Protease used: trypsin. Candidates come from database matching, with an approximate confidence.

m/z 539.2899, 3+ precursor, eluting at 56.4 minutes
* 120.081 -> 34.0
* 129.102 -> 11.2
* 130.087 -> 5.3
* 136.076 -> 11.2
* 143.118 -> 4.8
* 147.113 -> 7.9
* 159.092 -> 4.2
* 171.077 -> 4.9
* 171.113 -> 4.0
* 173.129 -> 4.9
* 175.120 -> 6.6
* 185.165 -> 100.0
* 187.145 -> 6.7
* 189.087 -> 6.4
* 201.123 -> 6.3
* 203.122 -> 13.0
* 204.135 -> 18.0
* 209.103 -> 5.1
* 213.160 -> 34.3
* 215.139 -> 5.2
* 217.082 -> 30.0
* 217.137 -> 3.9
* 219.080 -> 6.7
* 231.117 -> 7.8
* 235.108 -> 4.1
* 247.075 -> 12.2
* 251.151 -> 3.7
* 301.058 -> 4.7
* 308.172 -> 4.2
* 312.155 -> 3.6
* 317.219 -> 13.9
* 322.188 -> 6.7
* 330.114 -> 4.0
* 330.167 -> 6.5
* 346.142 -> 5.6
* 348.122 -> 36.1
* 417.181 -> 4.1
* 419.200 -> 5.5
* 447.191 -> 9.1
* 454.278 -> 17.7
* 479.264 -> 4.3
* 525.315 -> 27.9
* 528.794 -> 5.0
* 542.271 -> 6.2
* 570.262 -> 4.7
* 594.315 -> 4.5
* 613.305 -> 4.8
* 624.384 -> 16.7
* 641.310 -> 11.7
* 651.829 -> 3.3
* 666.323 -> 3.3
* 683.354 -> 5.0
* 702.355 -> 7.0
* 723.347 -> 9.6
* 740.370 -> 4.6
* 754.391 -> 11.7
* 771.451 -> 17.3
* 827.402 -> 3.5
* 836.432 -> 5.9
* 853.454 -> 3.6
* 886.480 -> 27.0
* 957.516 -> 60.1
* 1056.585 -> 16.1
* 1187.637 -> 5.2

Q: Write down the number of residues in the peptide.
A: 15 residues long.

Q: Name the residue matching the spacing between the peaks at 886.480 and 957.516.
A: The spacing of 71.036 matches alanine (A), whose residue mass is 71.037.

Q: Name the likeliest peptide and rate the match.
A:
#1 VLTDMVADFVAHIGK - very high

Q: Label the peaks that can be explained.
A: 120.081 imm(F); 129.102 y1-H2O; 130.087 y1-NH3; 143.118 int VA-CO; 147.113 y1; 171.113 int VA; 185.165 a2; 187.145 int LT-CO; 189.087 int TD-CO; 203.122 int MV-CO; 204.135 y2; 209.103 int AH; 213.160 b2; 215.139 int LT; 217.082 int TD; 219.080 int DM-CO; 231.117 int MV; 247.075 int DM; 251.151 int HI; 308.172 int VAH; 312.155 int LTD-H2O; 317.219 y3; 322.188 int AHI; 330.114 int TDM-H2O; 330.167 int LTD; 346.142 int DMV; 348.122 int TDM; 417.181 int DMVA; 447.191 int TDMV; 454.278 y4; 479.264 y9^2+; 525.315 y5; 528.794 y10^2+; 542.271 b5-H2O; 594.315 y11^2+; 624.384 y6; 651.829 y12^2+; 702.355 y13^2+; 771.451 y7; 827.402 b8-H2O; 886.480 y8; 957.516 y9; 1056.585 y10

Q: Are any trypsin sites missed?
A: None were missed.

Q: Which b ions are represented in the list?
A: b2.

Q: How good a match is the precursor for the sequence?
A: theoretical_mz=539.2886; error=+2.4 ppm.